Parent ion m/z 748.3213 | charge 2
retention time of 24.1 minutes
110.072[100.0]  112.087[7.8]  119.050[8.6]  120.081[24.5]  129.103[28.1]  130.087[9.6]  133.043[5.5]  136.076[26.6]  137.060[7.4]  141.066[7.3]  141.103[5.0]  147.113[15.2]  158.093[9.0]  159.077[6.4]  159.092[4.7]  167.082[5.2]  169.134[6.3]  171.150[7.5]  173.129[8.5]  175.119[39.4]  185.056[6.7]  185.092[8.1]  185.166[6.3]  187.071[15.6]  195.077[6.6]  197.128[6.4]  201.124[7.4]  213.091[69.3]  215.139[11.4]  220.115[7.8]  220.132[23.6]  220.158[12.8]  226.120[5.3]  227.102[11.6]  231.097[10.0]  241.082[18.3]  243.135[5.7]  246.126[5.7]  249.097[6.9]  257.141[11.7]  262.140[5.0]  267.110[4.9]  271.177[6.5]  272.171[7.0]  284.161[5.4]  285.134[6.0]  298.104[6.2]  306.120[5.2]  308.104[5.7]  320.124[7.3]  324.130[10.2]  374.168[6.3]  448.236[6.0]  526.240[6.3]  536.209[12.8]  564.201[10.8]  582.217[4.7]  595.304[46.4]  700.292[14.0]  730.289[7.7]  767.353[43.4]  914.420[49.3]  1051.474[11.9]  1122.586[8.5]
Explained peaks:
| m/z | ion |
|---|---|
| 175.119 | y1 +R |
| 448.236 | y3 +C(cam)I |
| 595.304 | y4 +F |
| 767.353 | y6 +GD |
| 914.420 | y7 +F |
| 1051.474 | y8 +H |
| 526.240 | y8++ |
| 582.217 | b5 |
| 158.093 | y1-NH3 |
| 271.177 | y2-NH3 |
| 241.082 | b2-H2O |
| 298.104 | b3-H2O |
| 564.201 | b5-H2O |
| 231.097 | a2 |
| 159.077 | int(EG-CO) |
| 187.071 | int(EG) |
| 249.097 | int(EH-H2O) |
| 257.141 | int(HF-CO) |
| 267.110 | int(EH) |
| 285.134 | int(HF) |
| 306.120 | int(GEH-H2O) |
| 308.104 | int(FC(cam)) |
| 320.124 | int(FGD) |
| 324.130 | int(GEH) |
| 110.072 | imm(H) |
| 112.087 | imm(R-NH3) |
| 120.081 | imm(F) |
| 133.043 | imm(C(cam)) |
Best hit: EEGEHFGDFC(cam)IR
P(correct): 99%
Next best: nothing close
PTMs: carbamidomethylation on C10; Calculated monoisotopic mass: 1494.6198 Da; Precursor mass error: +5.5 ppm; Intensity explained: 55%; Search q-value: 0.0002; Species: Saccharomyces cerevisiae; Order not fixed by the main ion series: E1-E4, G7-D8, C10-I11

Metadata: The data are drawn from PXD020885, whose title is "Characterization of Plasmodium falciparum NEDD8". Sample: Saccharomyces cerevisiae. Sample details: strain: BY4741; material: anti-HA immunoprecipitate of cell lysate; genotype: rub1 deletion expressing HA-tagged P. falciparum NEDD8; treatment: anti-HA immunoprecipitation; medium: YPD; extract: in-gel tryptic digest. Digestion protease: trypsin. Recorded with HCD fragmentation (instrument: Q Exactive HF).